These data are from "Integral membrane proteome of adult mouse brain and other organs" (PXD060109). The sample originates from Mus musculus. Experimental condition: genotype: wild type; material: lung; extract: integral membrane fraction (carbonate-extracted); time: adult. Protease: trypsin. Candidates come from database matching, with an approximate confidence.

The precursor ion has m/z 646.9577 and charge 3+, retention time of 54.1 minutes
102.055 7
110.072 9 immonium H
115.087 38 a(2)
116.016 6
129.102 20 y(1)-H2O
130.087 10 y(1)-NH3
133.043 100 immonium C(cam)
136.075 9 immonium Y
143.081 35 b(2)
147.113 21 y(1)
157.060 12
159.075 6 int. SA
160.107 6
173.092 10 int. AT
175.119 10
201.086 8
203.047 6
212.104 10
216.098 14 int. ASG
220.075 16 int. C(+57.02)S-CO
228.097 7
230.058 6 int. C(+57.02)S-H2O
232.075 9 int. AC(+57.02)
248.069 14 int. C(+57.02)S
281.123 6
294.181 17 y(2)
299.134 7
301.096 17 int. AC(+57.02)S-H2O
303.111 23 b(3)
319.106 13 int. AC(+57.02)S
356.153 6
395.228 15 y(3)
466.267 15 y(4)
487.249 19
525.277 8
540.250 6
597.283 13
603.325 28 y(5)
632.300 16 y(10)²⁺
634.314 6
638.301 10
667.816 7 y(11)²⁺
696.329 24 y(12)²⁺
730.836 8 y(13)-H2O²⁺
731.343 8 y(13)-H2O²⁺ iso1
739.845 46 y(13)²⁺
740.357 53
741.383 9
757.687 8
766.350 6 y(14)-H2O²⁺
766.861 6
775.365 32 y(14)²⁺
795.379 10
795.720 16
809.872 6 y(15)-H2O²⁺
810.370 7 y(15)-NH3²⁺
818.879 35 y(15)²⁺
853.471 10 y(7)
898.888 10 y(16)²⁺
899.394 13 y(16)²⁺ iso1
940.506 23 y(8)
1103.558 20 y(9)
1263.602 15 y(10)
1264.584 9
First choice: AAC(+57.02)SASGAC(+57.02)YSLHHATFK, probability 99%
Molecular formula: C82H123N25O26S2 | Intensity explained: 74% | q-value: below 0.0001 | From protein: C-type lectin domain family 14 member A (Clec14a, Q8VCP9) | Protein positions: 29-46 | Precursor neutral mass: 1937.851 Da | Residues whose order the peaks leave open: L12-H13